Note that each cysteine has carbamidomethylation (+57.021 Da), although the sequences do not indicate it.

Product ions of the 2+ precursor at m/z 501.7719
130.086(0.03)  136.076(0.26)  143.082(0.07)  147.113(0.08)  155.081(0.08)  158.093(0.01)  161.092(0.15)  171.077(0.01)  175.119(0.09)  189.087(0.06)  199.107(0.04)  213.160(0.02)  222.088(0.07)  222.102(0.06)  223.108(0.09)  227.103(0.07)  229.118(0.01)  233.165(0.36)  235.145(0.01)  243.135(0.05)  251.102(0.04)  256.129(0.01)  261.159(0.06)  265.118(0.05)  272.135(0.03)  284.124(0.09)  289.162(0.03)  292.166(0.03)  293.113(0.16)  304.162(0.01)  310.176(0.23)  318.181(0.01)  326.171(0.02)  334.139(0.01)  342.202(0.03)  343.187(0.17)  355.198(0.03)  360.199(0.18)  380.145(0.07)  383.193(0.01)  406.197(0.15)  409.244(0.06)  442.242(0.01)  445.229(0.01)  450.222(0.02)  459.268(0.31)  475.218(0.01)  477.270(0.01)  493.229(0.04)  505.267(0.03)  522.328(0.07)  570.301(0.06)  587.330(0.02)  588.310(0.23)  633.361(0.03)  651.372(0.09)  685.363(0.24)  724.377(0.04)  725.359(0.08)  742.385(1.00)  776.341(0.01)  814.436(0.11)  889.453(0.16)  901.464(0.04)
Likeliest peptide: LFGPEVANR, probability 99%
Matched intensity: 59%
Species: Cajanus cajan
Measured neutral mass: 1001.529 Da
Residues the ladder does not order: none
Assignments: internal GP = 155.081; y1-NH3 = 158.093; y1 = 175.119; internal PE-CO = 199.107; internal PE = 227.103; internal EV = 229.118; a2 = 233.165; b2 = 261.159; y2-NH3 = 272.135; internal GPE = 284.124; y2 = 289.162; b3 = 318.181; internal PEV = 326.171; y6++ = 343.187; y3 = 360.199; internal GPEV = 383.193; y4-NH3 = 442.242; y8++ = 445.229; y4 = 459.268; y5-H2O = 570.301; y5 = 588.310; y6 = 685.363; y7-H2O = 724.377; y7-NH3 = 725.359; y7 = 742.385; y8 = 889.453
Probable second peptide in the scan: TSYELVYK (2+, m/z 501.76): y1 = 147.113; b2 = 189.087; y2 = 310.176; y3 = 409.244; y4 = 522.328; y5 = 651.372; y6 = 814.436; y7 = 901.464

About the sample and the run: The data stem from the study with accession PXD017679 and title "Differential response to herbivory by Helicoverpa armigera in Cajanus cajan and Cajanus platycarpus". The sample was prepared from Cajanus cajan. Conditions of this sample: material: leaf. Enzyme used for proteolysis: trypsin. Spectra were acquired on Q Exactive HF.